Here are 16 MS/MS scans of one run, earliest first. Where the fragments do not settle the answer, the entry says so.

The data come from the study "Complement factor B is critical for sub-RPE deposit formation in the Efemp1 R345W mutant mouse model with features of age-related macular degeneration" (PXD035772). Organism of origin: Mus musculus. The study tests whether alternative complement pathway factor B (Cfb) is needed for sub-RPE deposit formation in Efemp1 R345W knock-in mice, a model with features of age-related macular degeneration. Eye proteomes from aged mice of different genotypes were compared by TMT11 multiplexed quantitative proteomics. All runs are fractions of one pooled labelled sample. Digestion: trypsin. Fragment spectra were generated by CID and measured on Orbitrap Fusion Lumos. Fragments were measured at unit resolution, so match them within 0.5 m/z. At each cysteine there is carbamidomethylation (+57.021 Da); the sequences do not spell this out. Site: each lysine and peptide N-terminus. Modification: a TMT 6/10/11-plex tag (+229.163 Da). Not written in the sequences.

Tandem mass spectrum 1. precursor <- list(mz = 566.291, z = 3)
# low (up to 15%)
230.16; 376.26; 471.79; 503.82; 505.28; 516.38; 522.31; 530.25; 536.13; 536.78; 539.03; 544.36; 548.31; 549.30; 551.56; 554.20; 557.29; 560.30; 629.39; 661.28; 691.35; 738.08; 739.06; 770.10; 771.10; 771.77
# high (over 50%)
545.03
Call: RGEM(+15.99)TGEEGEK [0.90]
Fragment assignments: 376.26 = y1, 503.82 = b7 2+, 691.35 = y4

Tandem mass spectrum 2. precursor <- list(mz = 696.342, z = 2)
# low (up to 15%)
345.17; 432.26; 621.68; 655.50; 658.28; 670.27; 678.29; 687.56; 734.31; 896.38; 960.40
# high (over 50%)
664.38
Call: DM(+15.99)QNPETGVR [0.90]
Fragment assignments: 432.26 = y4, 960.40 = b6, 345.17 = b1, 734.31 = b4

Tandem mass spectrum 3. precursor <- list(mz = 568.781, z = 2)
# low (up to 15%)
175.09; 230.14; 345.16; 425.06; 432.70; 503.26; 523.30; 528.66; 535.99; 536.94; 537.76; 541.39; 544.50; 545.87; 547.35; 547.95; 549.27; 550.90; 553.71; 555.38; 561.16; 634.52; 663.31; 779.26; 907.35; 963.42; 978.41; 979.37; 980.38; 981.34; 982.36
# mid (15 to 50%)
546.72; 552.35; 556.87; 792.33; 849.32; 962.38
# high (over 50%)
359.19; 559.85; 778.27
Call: DGTCDALR [0.98]
Fragment assignments: 559.85 = parent-H2O 2+, 778.27 = b5, 359.19 = y3, 849.32 = b6, 792.33 = y7, 962.38 = b7, 345.16 = b1, 779.26 = b5 isotope, 175.09 = y1, 503.26 = b3, 663.31 = b4, 963.42 = b7 isotope

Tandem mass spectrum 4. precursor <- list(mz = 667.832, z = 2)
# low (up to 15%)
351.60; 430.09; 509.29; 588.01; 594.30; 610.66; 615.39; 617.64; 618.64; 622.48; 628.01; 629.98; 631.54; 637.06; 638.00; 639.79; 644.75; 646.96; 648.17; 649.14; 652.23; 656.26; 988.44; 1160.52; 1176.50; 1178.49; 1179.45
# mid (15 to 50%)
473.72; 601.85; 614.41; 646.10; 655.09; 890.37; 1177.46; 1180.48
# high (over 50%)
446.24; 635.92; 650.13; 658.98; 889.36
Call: TDPGCVETAR [0.90]
Fragment assignments: 889.36 = y8, 446.24 = b2, 658.98 = parent-H2O 2+, 890.37 = y8 isotope, 1160.52 = b9, 988.44 = b7

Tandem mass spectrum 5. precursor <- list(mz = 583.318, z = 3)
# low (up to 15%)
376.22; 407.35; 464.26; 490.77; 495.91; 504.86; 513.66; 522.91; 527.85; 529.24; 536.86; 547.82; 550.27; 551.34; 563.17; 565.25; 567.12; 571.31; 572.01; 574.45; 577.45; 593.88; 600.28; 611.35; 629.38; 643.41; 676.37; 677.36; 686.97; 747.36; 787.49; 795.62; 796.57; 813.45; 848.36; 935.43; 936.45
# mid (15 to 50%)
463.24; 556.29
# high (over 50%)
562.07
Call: EQLM(+15.99)TSHNVSK [0.99]
Fragment assignments: 463.24 = y2, 676.37 = y4, 643.41 = b9 2+, 593.88 = b8 2+, 407.35 = y5 2+, 536.86 = b7 2+, 935.43 = b6, 376.22 = y1, 677.36 = y4 isotope, 464.26 = y2 isotope, 600.28 = b3, 848.36 = b5, 813.45 = y5, 747.36 = b4, 936.45 = b6 isotope

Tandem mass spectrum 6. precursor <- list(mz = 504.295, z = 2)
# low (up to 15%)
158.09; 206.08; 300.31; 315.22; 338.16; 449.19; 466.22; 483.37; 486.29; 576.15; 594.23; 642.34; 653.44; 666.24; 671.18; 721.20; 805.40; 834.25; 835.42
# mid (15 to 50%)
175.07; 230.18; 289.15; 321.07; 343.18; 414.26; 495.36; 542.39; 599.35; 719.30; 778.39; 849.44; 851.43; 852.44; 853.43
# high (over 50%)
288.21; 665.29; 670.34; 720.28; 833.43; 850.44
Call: LAQGAYR [0.99]
Fragment assignments: 670.34 = b5, 833.43 = b6, 665.29 = y6, 495.36 = parent-H2O 2+, 599.35 = b4, 321.07 = y2-NH3, 175.07 = y1, 542.39 = b3, 414.26 = b2, 343.18 = b1, 315.22 = a1, 805.40 = a6, 671.18 = b5 isotope, 594.23 = y5, 642.34 = a5, 466.22 = y4, 834.25 = b6 isotope, 449.19 = y4-NH3, 158.09 = y1-NH3, 338.16 = y2, 653.44 = b5-NH3, 576.15 = y5-H2O, 666.24 = y6 isotope

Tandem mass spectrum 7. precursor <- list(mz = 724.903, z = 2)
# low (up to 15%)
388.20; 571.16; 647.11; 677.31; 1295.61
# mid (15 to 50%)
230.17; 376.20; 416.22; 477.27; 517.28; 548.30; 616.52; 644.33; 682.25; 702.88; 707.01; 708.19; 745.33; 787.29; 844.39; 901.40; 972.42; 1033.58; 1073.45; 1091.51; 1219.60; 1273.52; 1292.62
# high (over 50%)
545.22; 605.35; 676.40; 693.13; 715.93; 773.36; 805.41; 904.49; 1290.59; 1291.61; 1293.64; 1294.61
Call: GEEVEAGATK [0.99]
Fragment assignments: 773.36 = b5, 676.40 = y5, 545.22 = b3, 715.93 = parent-H2O 2+, 605.35 = y4, 904.49 = y7, 805.41 = y6, 844.39 = b6, 644.33 = b4, 1033.58 = y8, 972.42 = b8, 376.20 = y1, 477.27 = y2, 416.22 = b2, 901.40 = b7, 1073.45 = b9, 548.30 = y3, 745.33 = a5, 517.28 = a3, 677.31 = y5 isotope, 388.20 = a2

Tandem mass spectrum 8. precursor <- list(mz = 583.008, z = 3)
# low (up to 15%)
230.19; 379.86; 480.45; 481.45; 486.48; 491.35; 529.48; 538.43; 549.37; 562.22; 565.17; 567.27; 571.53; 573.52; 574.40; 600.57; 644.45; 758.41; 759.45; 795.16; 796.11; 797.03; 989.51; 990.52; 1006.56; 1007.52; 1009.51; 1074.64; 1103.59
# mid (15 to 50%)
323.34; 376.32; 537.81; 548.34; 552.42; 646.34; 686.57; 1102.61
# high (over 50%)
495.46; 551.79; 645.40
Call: RSSTLSQLPGDK [0.90]
Fragment assignments: 645.40 = y4, 551.79 = b8 2+, 495.46 = b7 2+, 323.34 = y4 2+, 646.34 = y4 isotope, 376.32 = y1, 548.34 = y3, 686.57 = b11 2+, 1102.61 = b8, 989.51 = b7, 486.48 = b7-H2O 2+, 1103.59 = b8 isotope, 491.35 = y2, 758.41 = y5, 990.52 = b7 isotope, 600.57 = b9 2+, 644.45 = b4-NH3, 379.86 = y5 2+, 759.45 = y5 isotope, 549.37 = y3 isotope

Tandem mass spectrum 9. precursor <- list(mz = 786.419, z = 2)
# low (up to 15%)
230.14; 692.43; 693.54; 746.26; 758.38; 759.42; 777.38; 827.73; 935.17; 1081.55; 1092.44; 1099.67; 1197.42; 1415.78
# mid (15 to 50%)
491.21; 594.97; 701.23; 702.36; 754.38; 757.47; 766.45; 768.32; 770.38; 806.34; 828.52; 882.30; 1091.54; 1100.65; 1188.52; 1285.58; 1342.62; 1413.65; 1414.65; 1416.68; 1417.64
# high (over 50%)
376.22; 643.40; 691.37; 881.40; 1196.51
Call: GPPGVEDAEDK [0.99]
Fragment assignments: 643.40 = y10 2+, 1196.51 = b10, 881.40 = b7, 691.37 = y4, 376.22 = y1, 1091.54 = y8, 1285.58 = y10, 766.45 = b6, 1188.52 = y9, 882.30 = b7 isotope, 491.21 = y2, 806.34 = y5, 594.97 = y9 2+, 777.38 = parent-H2O 2+, 1081.55 = b9, 1197.42 = b10 isotope, 1092.44 = y8 isotope, 692.43 = y4 isotope

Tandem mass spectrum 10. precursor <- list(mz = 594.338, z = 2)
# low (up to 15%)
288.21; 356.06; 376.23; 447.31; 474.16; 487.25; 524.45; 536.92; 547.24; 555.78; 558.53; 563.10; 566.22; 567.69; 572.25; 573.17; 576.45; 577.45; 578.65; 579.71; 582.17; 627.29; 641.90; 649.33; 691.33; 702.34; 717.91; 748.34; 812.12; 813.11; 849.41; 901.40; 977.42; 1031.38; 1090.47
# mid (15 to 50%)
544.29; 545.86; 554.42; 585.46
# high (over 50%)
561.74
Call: none found

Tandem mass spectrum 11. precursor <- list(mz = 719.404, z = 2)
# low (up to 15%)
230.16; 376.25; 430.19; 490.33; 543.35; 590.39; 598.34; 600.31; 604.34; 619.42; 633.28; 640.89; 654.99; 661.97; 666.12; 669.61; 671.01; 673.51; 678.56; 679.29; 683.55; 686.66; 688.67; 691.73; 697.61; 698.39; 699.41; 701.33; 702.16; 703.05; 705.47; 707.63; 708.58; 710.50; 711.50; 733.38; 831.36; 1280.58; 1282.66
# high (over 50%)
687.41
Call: SLIM(+15.99)EENK [0.90]
Fragment assignments: 710.50 = parent-H2O 2+, 376.25 = y1

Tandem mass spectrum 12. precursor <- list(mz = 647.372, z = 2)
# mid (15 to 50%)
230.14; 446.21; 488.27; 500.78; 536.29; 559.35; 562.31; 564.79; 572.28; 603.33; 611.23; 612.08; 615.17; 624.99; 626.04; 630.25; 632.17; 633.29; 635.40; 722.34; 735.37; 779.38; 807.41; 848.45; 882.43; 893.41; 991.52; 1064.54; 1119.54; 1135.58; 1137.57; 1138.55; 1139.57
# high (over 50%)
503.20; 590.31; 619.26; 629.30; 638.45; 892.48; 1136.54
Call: SEIYGLVQR [0.99]
Fragment assignments: 638.45 = parent-H2O 2+, 892.48 = b6, 991.52 = b7, 848.45 = y7, 446.21 = b2, 779.38 = b5, 1119.54 = b8, 735.37 = y6, 572.28 = y5, 559.35 = b3, 893.41 = b6 isotope, 722.34 = b4

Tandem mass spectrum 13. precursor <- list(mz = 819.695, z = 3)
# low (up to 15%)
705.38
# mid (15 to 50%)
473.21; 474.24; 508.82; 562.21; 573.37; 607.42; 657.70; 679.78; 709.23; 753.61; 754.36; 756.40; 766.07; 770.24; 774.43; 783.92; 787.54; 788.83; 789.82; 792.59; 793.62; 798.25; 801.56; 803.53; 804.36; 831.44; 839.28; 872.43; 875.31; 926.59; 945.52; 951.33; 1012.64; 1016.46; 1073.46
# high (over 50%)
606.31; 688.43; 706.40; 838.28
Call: VYNPQNAEDDMIEM(+15.99)EEER [0.90]
Fragment assignments: 688.43 = b10 2+, 838.28 = y6, 606.31 = b3, 951.33 = y7, 709.23 = y5, 801.56 = b12-H2O 2+, 831.44 = b5, 945.52 = b6, 839.28 = y6 isotope, 1016.46 = b7, 926.59 = y15 2+, 562.21 = y4, 474.24 = b2-H2O, 607.42 = b3 isotope, 875.31 = b13 2+

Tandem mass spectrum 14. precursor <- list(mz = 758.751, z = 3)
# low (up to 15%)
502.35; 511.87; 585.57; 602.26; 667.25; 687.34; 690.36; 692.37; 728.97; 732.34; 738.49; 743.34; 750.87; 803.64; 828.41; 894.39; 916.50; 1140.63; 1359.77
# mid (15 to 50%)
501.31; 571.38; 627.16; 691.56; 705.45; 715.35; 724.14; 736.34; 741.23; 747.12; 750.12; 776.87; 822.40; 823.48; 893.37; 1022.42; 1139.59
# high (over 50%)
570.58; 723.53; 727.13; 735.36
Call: ATVPLQSNVIEASPDM(+15.99)K [0.90]
Fragment assignments: 570.58 = b9 2+, 735.36 = y4, 727.13 = b12 2+, 501.31 = b3, 627.16 = b10 2+, 822.40 = y5, 736.34 = y4 isotope, 691.56 = b11 2+, 893.37 = y6, 1022.42 = y7, 823.48 = y5 isotope, 1139.59 = b9, 1140.63 = b9 isotope, 502.35 = b3 isotope, 511.87 = y7 2+ or b8-H2O 2+, 894.39 = y6 isotope

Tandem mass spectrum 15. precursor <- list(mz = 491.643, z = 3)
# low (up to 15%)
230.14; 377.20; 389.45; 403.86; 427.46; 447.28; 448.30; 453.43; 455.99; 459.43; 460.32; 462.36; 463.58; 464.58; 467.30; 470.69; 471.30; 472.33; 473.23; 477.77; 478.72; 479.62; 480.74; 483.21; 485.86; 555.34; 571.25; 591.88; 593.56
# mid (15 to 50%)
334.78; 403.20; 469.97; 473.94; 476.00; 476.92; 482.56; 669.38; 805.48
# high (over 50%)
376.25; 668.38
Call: ILVLHPGEIPR [0.90]
Fragment assignments: 668.38 = y6 or b4, 334.78 = y6 2+, 403.20 = y7 2+ or b5 2+, 805.48 = b5 or y7, 480.74 = b7 2+, 471.30 = b7-H2O 2+, 571.25 = y5, 485.86 = parent-H2O 3+, 555.34 = b3

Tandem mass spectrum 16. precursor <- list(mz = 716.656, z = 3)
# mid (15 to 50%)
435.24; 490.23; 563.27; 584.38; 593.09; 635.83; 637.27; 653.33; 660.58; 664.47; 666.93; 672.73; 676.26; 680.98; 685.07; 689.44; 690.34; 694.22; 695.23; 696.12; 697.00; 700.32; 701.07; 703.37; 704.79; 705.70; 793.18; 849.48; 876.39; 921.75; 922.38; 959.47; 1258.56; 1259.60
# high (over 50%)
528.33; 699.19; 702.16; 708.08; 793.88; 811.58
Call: DTFFEEDACQLQEMR [0.90]
Fragment assignments: 704.79 = y11 2+, 593.09 = b8 2+ or b3, 922.38 = b13 2+, 676.26 = y5, 563.27 = y4, 435.24 = y3, 672.73 = b9 2+, 793.18 = b11 2+